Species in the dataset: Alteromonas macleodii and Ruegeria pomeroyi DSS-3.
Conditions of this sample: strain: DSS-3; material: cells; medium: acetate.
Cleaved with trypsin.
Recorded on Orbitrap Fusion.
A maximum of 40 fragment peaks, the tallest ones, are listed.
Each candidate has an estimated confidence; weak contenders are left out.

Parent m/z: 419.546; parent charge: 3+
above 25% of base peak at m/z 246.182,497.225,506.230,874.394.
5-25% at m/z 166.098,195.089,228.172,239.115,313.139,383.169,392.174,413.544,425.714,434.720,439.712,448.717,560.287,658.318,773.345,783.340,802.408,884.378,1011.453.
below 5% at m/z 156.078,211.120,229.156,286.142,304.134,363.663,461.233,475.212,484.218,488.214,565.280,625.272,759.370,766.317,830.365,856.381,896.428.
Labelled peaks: 211.120 = a2, 228.172 = y2-H2O, 229.156 = y2-NH3, 239.115 = b2, 246.182 = y2, 286.142 = int. GLD, 304.134 = b5-H2O^2, 313.139 = b5^2, 363.663 = b6^2, 383.169 = b7-H2O^2, 392.174 = b7^2, 413.544 = precursor-H2O^3, 439.712 = b8-H2O^2, 448.717 = b8^2, 488.214 = int. TDRD, 497.225 = b9-H2O^2, 506.230 = b9^2, 560.287 = y10^2, 625.272 = b5, 766.317 = b7-NH3, 783.340 = b7, 896.428 = b8, 1011.453 = b9
Assignment: HTDRDTGLDVK
Confidence: secure, 99%
Other candidates: n/a
Calculated mass: 1255.6157 Da | Backbone bonds with an ion: 7 of 10 | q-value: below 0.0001 | Protein's organism: Ruegeria pomeroyi